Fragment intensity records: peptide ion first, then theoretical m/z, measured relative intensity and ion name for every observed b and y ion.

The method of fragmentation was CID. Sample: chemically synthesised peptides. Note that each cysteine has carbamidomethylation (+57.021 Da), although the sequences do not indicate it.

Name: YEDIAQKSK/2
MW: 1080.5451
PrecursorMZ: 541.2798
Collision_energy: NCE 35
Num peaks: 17
234.145 7 y2
293.113 29 b2
362.240 10 y3
395.227 28 y7++
408.140 46 b3
459.748 20 y8++
468.227 27 b8++
490.298 21 y4
521.224 13 b4
561.336 55 y5
592.261 5 b5
674.420 32 y6
720.320 6 b6
789.446 100 y7
848.415 5 b7
918.489 8 y8
935.447 13 b8

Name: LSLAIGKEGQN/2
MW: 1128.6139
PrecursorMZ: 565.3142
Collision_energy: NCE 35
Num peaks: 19
201.123 3 b2
314.207 4 b3
373.196 2 y7++
385.245 27 b4
447.183 3 y4
465.256 12 y9++
498.329 41 b5
499.287 21 b10++
508.772 2 y10++
555.350 3 b6
575.278 8 y5
632.300 100 y6
683.445 4 b7
745.384 40 y7
812.488 5 b8
816.421 19 y8
869.509 3 b9
929.505 6 y9
997.568 7 b10

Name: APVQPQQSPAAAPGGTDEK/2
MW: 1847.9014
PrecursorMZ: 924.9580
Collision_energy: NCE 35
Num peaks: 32
276.155 3 y2
391.182 1 y3
396.224 16 b4
492.230 3 y4
493.277 2 b5
549.251 2 y5
550.765 3 y12++
606.273 8 y6
621.336 3 b6
703.326 100 y7
727.350 37 y15++
749.394 12 b7
774.363 27 y8
791.379 21 y16++
836.426 15 b8
840.913 4 y17++
845.400 10 y9
889.439 25 y18++
916.437 19 y10
933.479 3 b9
1004.516 8 b10
1013.490 37 y11
1075.553 17 b11
1100.522 27 y12
1146.590 60 b12
1228.580 4 y13
1357.686 2 b15
1453.692 72 y15
1458.734 4 b16
1573.760 12 b17
1680.819 2 y17
1702.803 2 b18

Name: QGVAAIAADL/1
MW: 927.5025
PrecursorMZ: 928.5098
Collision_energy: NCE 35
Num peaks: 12
356.193 2 b4
389.203 2 y4
427.230 6 b5
502.287 8 y5
540.314 22 b6
573.324 8 y6
611.351 21 b7
644.361 7 y7
682.388 43 b8
743.430 3 y8
797.415 100 b9
800.451 3 y9

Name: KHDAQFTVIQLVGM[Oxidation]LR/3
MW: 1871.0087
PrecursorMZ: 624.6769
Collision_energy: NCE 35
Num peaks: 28
288.203 3 y2
352.710 2 y6++
416.739 4 y7++
435.238 6 y3
452.225 1 b4
464.238 10 b8++
473.281 6 y8++
492.260 55 y4
520.780 22 b9++
580.284 2 b5
584.809 42 b10++
591.328 46 y5
641.351 74 b11++
690.885 100 b12++
704.412 22 y6
710.903 1 y12++
719.396 13 b13++
727.352 2 b6
746.421 2 y13++
792.914 8 b14++
828.400 2 b7
832.471 15 y7
849.456 16 b15++
872.464 5 y15++
927.468 7 b8
945.555 4 y8
1040.552 6 b9
1168.611 1 b10

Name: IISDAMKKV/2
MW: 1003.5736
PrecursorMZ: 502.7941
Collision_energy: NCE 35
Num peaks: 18
227.175 22 b2
246.181 23 y2
288.681 1 y5++
314.207 3 b3
346.194 1 y6++
374.276 4 y3
380.207 4 b7++
389.710 25 y7++
429.234 6 b4
444.255 26 b8++
446.252 24 y8++
576.354 12 y5
631.312 4 b6
691.381 7 y6
759.407 82 b7
778.413 100 y7
887.502 7 b8
891.497 5 y8

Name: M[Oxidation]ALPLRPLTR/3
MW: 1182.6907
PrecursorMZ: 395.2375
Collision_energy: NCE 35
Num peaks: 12
175.119 2 y1
219.080 10 b2
321.706 2 y5++
332.164 12 b3
349.705 3 b6++
378.248 8 y6++
389.251 23 y3
426.774 100 y7++
483.316 27 y8++
486.303 5 y4
518.835 13 y9++
642.405 3 y5

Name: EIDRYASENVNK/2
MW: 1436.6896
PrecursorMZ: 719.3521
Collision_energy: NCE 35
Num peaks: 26
243.134 5 b2
261.156 35 y2
360.224 9 y3
381.193 4 y7++
474.267 56 y4
482.722 2 b8++
514.262 15 b4
539.744 9 b9++
540.775 75 y9++
589.278 5 b10++
598.289 7 y10++
603.310 9 y5
646.299 29 b11++
654.831 71 y11++
677.325 20 b5
690.342 36 y6
748.362 49 b6
761.379 15 y7
835.394 22 b7
924.442 15 y8
964.437 85 b8
1078.480 51 b9
1080.543 4 y9
1177.548 100 b10
1195.570 4 y10
1291.591 44 b11

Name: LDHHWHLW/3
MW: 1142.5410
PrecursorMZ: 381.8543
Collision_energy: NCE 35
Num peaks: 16
183.592 4 b3++
205.097 20 y1
229.118 9 b2
252.122 4 b4++
318.181 14 y2
321.163 1 y4++
389.693 8 y5++
413.691 37 b6++
455.240 3 y3
458.222 67 y6++
470.233 100 b7++
503.236 2 b4
515.736 95 y7++
641.319 6 y4
778.378 4 y5
826.374 4 b6

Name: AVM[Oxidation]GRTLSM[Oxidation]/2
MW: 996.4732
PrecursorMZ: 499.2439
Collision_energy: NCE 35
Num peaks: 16
166.053 8 y1
171.113 7 b2
253.085 23 y2
318.148 8 b3
366.169 2 y3
373.205 1 b7++
414.191 100 y7++
463.725 9 y8++
467.217 15 y4
531.271 5 b5
623.318 2 y5
632.318 3 b6
680.340 33 y6
745.403 33 b7
827.375 33 y7
832.435 15 b8

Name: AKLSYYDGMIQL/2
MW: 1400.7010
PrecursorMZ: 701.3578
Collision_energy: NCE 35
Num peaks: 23
200.139 1 b2
260.160 18 y2
313.223 4 b3
373.245 11 y3
400.255 7 b4
504.285 3 y4
515.239 3 b9++
561.307 8 y5
563.319 23 b5
571.781 10 b10++
635.810 76 b11++
665.839 4 y11++
676.333 13 y6
726.382 21 b6
839.397 22 y7
841.409 23 b7
898.430 5 b8
1002.460 10 y8
1029.471 43 b9
1089.492 7 y9
1142.555 100 b10
1202.576 11 y10
1270.614 5 b11

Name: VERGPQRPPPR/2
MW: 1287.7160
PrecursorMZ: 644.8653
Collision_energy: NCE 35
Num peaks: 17
229.118 2 b2
272.172 1 y2
385.219 17 b3
412.230 2 b7++
424.248 1 y7++
442.241 5 b4
452.759 32 y8++
466.277 57 y4
530.810 100 y9++
557.809 13 b10++
595.331 6 y10++
622.378 18 y5
667.352 7 b6
823.453 42 b7
847.490 6 y7
904.511 24 y8
1114.612 2 b10

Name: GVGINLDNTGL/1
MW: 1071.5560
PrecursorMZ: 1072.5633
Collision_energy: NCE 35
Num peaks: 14
327.203 2 b4
404.214 3 y4
441.246 3 b5
519.241 6 y5
554.330 24 b6
632.325 24 y6
669.357 45 b7
746.368 45 y7
783.400 42 b8
859.452 14 y8
884.447 100 b9
916.473 76 y9
941.469 38 b10
1015.542 5 y10

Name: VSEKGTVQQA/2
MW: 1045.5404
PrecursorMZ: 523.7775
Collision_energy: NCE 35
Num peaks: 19
187.108 4 b2
218.114 15 y2
316.150 3 b3
346.172 12 y3
415.224 19 b8++
430.727 4 y8++
444.245 8 b4
445.241 7 y4
474.243 5 y9++
479.254 100 b9++
501.267 7 b5
546.288 2 y5
602.314 13 b6
603.310 14 y6
701.383 48 b7
731.405 7 y7
829.441 61 b8
860.447 12 y8
947.479 5 y9